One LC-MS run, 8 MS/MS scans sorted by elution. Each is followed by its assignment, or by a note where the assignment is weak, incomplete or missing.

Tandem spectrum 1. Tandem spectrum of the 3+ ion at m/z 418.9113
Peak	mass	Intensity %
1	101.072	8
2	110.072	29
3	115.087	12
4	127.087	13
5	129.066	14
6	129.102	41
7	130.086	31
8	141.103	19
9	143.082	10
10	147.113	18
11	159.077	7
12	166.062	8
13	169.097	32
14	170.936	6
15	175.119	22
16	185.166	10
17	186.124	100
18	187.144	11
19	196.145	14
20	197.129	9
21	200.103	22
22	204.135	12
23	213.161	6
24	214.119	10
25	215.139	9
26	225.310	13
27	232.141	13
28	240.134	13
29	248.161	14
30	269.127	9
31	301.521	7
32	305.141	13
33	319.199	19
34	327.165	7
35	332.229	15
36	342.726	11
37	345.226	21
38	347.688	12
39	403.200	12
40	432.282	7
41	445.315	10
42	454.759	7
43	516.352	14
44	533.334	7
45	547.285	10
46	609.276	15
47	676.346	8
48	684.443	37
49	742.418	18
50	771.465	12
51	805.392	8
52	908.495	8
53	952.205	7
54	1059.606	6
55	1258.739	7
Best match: NVAAGASPAALK[Carbamidomethyl]K
Certainty: medium
Precursor neutral mass: 1253.712 Da
What each peak is: y1-H2O+ (129.102), y1-NH3+ (130.086), y1+ (147.113), a2+ (186.124), internal AAG (200.103), b2+ (214.119), internal PAA (240.134), internal ASPA (327.165), y2+ (332.229), y6++ (342.726), y3+ (445.315), y4+ (516.352), y6+ (684.443)

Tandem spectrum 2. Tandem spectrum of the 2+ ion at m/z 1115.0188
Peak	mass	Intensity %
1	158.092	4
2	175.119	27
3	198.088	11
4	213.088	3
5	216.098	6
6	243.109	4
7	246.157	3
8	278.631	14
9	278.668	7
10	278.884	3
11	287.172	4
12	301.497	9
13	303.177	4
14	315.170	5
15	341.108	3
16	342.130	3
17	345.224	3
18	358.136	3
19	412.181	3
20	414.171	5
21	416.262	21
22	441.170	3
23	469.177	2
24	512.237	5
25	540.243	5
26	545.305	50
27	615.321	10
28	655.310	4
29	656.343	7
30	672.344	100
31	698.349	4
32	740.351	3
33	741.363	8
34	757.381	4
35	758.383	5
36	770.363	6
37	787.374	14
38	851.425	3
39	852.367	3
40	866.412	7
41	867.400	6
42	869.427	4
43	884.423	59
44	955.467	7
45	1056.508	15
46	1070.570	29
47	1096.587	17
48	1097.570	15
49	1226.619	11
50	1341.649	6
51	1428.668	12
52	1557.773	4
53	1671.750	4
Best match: GSAVNQDGASN[Deamidated]GLTAPNGPSQER at M+1
Certainty: fairly high
Precursor neutral mass: 2228.023 Da (M+1 peak)
What each peak is: y1-NH3+ (158.092), y1+ (175.119), b3-H2O+ (198.088), b3+ (216.098), a4+ (287.172), b4+ (315.170), internal NQD (358.136), b5-NH3+ (412.181), b6-NH3+ (540.243), y6-H2O+ (655.310), y15-H2O++ (741.363), y16-NH3++ (770.363), y7+ (787.374), y8-H2O+ (866.412), y8-NH3+ (867.400), y8+ (884.423), y9+ (955.467), y10+ (1056.508), y12+ (1226.619), y13+ (1341.649), y14+ (1428.668), y17+ (1671.750)

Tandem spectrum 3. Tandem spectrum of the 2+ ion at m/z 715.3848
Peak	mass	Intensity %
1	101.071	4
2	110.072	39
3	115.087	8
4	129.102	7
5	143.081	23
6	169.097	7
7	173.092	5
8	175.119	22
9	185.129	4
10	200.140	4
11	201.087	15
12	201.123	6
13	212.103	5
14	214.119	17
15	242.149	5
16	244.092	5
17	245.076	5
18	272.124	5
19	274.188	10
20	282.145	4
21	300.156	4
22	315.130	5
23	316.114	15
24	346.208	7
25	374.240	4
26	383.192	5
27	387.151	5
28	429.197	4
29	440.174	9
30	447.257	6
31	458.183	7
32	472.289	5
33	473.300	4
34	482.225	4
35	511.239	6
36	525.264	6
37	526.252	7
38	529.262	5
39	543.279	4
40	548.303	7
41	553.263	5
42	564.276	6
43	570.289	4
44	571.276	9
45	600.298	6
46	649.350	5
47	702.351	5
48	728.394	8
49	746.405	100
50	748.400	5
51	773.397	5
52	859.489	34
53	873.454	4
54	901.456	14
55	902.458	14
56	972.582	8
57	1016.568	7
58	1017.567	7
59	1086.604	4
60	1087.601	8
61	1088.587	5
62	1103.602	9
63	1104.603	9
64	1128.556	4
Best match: AAAEN[Deamidated]IIPTTTGAAK
Certainty: fairly high
Precursor neutral mass: 1428.755 Da
What each peak is: a2+ (115.087), y1-H2O+ (129.102), b2+ (143.081), internal AE-CO (173.092), y2-H2O+ (200.140), internal AE (201.087), y2-NH3+ (201.123), b3+ (214.119), internal EN[Deamidated] (245.076), internal AAE (272.124), internal PTT-H2O (282.145), internal PTT (300.156), internal AEN[Deamidated] (316.114), y4+ (346.208), internal AAEN[Deamidated] (387.151), internal AEN[Deamidated]I (429.197), b5-H2O+ (440.174), y5+ (447.257), b5+ (458.183), internal PTTTGA (529.262), a6+ (543.279), y6+ (548.303), b6-H2O+ (553.263), b6+ (571.276), y7+ (649.350), y8-H2O+ (728.394), y8+ (746.405), y9+ (859.489), y10+ (972.582), y11+ (1087.601)

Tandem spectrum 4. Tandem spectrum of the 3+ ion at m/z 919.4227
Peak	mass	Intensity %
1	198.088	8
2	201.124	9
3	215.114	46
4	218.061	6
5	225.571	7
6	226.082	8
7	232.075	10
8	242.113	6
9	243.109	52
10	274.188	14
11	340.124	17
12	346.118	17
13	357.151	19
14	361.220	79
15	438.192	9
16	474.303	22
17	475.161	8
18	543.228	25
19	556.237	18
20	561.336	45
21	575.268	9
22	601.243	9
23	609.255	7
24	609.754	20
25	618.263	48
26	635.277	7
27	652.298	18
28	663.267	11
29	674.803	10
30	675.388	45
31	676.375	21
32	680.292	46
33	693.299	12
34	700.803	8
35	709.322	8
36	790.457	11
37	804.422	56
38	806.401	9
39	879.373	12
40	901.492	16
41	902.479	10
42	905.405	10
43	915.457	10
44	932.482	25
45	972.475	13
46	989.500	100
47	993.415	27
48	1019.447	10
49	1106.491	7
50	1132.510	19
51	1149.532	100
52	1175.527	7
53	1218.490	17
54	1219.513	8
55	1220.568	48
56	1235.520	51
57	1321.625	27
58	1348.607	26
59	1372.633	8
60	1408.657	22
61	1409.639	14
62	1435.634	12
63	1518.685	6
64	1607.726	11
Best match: [Carbamidomethyl]-NANWHPQNTDLSTAC[Carbamidomethyl]GQENSISVR
Certainty: low
Precursor neutral mass: 2755.246 Da
What each peak is: internal LS (201.124), a2+ (215.114), internal C[Carbamidomethyl]G (218.061), b2-NH3+ (226.082), internal AC[Carbamidomethyl] (232.075), b2+ (243.109), y2+ (274.188), b3-NH3+ (340.124), internal C[Carbamidomethyl]GQ (346.118), b3+ (357.151), y3+ (361.220), internal NWH (438.192), y4+ (474.303), internal C[Carbamidomethyl]GQE (475.161), b4+ (543.228), internal PQNTD (556.237), y5+ (561.336), y10++ (575.268), b10-H2O++ (609.255), b10-NH3++ (609.754), b10++ (618.263), a5+ (652.298), b5-NH3+ (663.267), b11++ (674.803), y6+ (675.388), b5+ (680.292), b12-H2O++ (709.322), y7+ (804.422), b7+ (905.405), y8-NH3+ (915.457), y8+ (932.482), y9-NH3+ (972.475), y9+ (989.500), b8+ (1019.447), y10-NH3+ (1132.510), y10+ (1149.532), b10-NH3+ (1218.490), y11+ (1220.568), b10+ (1235.520), y12+ (1321.625), b11+ (1348.607), y13+ (1408.657), b12+ (1435.634), b13-H2O+ (1518.685), b14+ (1607.726)

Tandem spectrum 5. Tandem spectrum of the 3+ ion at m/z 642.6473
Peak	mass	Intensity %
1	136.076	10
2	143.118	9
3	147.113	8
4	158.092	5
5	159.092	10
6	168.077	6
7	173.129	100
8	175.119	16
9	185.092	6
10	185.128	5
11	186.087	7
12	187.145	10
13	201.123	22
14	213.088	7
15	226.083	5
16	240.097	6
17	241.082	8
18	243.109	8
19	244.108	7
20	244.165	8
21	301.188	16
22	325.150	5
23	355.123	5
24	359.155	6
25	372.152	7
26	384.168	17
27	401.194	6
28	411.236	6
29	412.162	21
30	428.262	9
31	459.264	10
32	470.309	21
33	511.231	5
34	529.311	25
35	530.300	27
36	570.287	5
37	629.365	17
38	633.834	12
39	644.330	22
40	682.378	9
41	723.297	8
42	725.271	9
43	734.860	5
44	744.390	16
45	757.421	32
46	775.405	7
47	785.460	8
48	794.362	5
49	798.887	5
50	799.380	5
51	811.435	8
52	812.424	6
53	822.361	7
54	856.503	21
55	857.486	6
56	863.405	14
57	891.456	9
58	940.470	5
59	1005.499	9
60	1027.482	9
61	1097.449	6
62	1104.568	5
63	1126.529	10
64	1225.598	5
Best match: SLEENQVVNFDVTQGPK and a sodium ion in place of a proton (+21.982 Da), position not fixed by the fragments
Certainty: fairly high
Precursor neutral mass: 1924.920 Da
What each peak is: y1+ (147.113), a2+ (173.129), b2+ (201.123), y2+ (244.165), y3+ (301.188), y4-H2O+ (411.236), y5+ (530.300), y6+ (629.365), b6+ (723.297), y7+ (744.390), a7+ (794.362), y14++ (798.887), b7+ (822.361), y15++ (863.405), y8+ (891.456), y9+ (1005.499), y10+ (1104.568)

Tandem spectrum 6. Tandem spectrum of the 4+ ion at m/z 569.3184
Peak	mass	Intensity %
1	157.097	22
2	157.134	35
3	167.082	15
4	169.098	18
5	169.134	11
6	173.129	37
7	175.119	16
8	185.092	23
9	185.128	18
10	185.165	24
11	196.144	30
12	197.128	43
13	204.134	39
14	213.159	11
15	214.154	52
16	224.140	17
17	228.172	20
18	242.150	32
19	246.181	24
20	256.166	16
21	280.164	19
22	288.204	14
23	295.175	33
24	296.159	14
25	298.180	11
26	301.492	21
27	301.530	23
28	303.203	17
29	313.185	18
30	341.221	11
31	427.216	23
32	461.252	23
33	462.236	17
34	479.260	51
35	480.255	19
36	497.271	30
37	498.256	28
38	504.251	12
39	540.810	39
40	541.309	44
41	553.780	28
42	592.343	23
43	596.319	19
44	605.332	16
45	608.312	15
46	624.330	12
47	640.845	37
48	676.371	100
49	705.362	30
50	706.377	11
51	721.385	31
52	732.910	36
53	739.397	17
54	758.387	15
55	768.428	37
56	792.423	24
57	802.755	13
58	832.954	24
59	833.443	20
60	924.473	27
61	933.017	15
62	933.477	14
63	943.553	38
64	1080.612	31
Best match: QIAPSLEAIAAEHGDK[Carbamidomethyl]IQVVK
Certainty: low
Other candidates: QIAPSLEAIAAEHGDKIQVVK[Carbamidomethyl] [very low]; QIAPSLEAIAAEHGD[Carbamidomethyl]KIQVVK [very low]
Precursor neutral mass: 2273.244 Da
What each peak is, taking the likeliest candidate: internal PS-CO (157.097), internal IA-CO (157.134), internal PS-H2O (167.082), internal AP (169.098), y3++ (173.129), internal PS (185.092), internal IA (185.128), a2+ (214.154), b2-H2O+ (224.140), y2-H2O+ (228.172), b2+ (242.150), y2+ (246.181), internal AIA (256.166), b3-H2O+ (295.175), b3-NH3+ (296.159), b3+ (313.185), internal PSLE (427.216), b5-H2O+ (479.260), b5+ (497.271), internal PSLEA (498.256), y9++ (540.810), y9++ M+1 (541.309), b6-H2O+ (592.343), y10-H2O++ (596.319), y10++ (605.332), y11++ (640.845), y12++ (676.371), b7-H2O+ (721.385), y13++ (732.910), b7+ (739.397), y14++ (768.428), b8-H2O+ (792.423), y15++ (832.954), y17++ (933.017), y8+ (943.553), y9+ (1080.612)

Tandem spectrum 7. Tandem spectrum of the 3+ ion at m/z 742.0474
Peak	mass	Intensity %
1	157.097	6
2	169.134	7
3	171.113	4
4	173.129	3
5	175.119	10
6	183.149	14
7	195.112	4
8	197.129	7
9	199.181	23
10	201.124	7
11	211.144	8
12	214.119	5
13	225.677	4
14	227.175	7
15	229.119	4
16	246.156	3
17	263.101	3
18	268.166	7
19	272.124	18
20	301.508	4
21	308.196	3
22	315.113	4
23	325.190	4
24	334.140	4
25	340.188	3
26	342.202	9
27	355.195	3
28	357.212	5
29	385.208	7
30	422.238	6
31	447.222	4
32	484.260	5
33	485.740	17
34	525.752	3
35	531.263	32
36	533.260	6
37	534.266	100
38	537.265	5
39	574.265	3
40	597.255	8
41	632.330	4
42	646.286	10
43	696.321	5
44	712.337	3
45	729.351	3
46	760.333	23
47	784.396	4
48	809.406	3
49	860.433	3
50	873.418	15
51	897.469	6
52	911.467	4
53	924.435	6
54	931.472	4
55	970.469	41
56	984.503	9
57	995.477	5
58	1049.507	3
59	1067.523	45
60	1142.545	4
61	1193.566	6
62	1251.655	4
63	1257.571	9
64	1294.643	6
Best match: GVDIVNMSIGGLPPLNDGNNAR at M+1
Certainty: high
Precursor neutral mass: 2223.120 Da (M+1 peak)
What each peak is: b2+ (157.097), internal IG (171.113), internal SI-CO (173.129), y1+ (175.119), internal LP-CO (183.149), internal PP (195.112), internal SI (201.124), internal LP (211.144), internal VN (214.119), internal DI (229.119), y2+ (246.156), internal GLP (268.166), b3+ (272.124), internal LPP (308.196), internal PLN (325.190), a4+ (357.212), b4+ (385.208), internal PPLN (422.238), y9++ (485.740), y10-NH3++ (525.752), y5+ (531.263), y10++ (534.266), internal PPLND (537.265), y6+ (646.286), b7-NH3+ (712.337), y7+ (760.333), y8+ (873.418), b9-H2O+ (911.467), y9+ (970.469), y10-H2O+ (1049.507), y10+ (1067.523), y13+ (1294.643)

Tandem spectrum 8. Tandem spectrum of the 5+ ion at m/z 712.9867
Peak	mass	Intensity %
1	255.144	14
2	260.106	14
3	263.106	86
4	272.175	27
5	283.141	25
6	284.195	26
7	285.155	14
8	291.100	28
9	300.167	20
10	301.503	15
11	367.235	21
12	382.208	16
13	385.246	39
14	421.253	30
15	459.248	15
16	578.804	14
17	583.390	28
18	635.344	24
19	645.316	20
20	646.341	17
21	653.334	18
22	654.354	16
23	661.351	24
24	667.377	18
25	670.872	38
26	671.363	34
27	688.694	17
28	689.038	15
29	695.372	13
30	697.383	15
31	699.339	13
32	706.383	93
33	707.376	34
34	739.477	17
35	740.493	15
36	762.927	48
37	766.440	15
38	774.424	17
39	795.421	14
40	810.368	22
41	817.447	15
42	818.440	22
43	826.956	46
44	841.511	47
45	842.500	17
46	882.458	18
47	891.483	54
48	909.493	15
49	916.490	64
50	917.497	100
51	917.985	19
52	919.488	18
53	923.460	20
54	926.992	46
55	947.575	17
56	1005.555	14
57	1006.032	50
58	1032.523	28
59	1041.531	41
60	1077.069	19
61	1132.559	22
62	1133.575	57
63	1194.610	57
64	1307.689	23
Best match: LGLTPANVN[Deamidated]GAGQIVAAGTAEQLAALAEDKPEGVRR at M+2
Certainty: fairly high
Other candidates: LGLTPANVNGAGQ[Deamidated]IVAAGTAEQLAALAEDKPEGVRR at M+2 [very low]
Precursor neutral mass: 3559.897 Da (M+2 peak)
What each peak is, taking the likeliest candidate: internal PAN (283.141), b3+ (284.195), internal ANV (285.155), y5-NH3++ (300.167), b4-H2O+ (367.235), internal PANV (382.208), b4+ (385.246), y7++ (421.253), y10++ (578.804), y11++ (635.344), b7+ (667.377), y12++ (670.872), y13-H2O++ (697.383), y13++ (706.383), y14++ (762.927), b8+ (766.440), y15-NH3++ (818.440), y15++ (826.956), y7+ (841.511), y16-H2O++ (882.458), y16++ (891.483), y17-H2O++ (917.985), y17++ (926.992), y19++ (1006.032), y20++ (1041.531), y21++ (1077.069), b13+ (1194.610), b14+ (1307.689)

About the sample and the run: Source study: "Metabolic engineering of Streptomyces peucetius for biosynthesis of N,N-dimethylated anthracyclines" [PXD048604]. Material from Streptomyces peucetius subsp. caesius was analysed. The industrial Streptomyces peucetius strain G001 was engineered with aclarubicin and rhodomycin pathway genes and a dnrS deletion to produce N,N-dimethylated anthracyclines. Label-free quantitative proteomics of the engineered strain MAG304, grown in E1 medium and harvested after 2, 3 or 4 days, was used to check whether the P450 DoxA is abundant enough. Digestion: trypsin. Instrument used: Q Exactive HF. Fragmentation used: HCD.